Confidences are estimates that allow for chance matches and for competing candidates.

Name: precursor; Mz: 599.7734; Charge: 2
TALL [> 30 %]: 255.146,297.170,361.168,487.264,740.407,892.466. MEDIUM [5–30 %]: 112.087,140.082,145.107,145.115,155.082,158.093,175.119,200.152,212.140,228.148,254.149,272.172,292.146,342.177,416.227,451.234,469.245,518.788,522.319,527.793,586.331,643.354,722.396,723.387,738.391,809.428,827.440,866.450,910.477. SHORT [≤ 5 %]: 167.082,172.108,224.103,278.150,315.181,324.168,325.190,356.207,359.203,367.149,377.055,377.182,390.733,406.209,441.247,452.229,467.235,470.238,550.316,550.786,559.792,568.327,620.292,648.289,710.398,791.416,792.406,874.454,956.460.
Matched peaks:
| m/z | ion |
|---|---|
| 740.407 | y8 |
| 255.146 | y2-NH3 |
| 361.168 | b2-H3PO4 |
| 487.264 | y5 |
| 175.119 | y1 |
| 272.172 | y2 |
| 809.428 | y9-H3PO4 |
| 643.354 | y7 |
| 145.107 | intact tag |
| 416.227 | y4 |
| 586.331 | y6 |
| 292.146 | b1 |
| 158.093 | y1-NH3 |
| 722.396 | y8-H2O |
| 469.245 | int. PGVAGS |
| 342.177 | y3-NH3 |
| 254.149 | int. PGV |
| 723.387 | y8-NH3 |
| 155.082 | int. PG |
| 112.087 | Imm-R-NH3 |
| 359.203 | y3 |
| 550.786 | precursor-H3PO4^2+ |
| 325.190 | int. PGVA |
| 470.238 | y5-NH3 |
| 568.327 | y6-H2O |
| 648.289 | b5-CH4SO |
Interpretation: [iTRAQ4plex]-M[Oxidation]S[Phospho]PGVAGSPR (confidence 99%)
Mods: an iTRAQ 4-plex tag on the N-terminus, oxidation on M1 and phosphorylation on S2
Chemical formula: C43[13C]3H80N14[15N]O18PS
Calculated monoisotopic mass: 1197.5335 Da
Precursor mass error: -1.1 ppm
Bond coverage: 9 of 9
Taxon: Homo sapiens
Residues the ladder does not order: none

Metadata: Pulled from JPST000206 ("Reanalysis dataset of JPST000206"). Organism(s): Homo sapiens. Recorded for this sample: strain: HCT116; material: cells; extract: IMAC phosphopeptide enrichment; itraq mix: metastatic clone (116, 117) and non-metastatic parent clone (114, 115). Enzyme used for proteolysis: trypsin. MS used: LTQ Orbitrap Velos.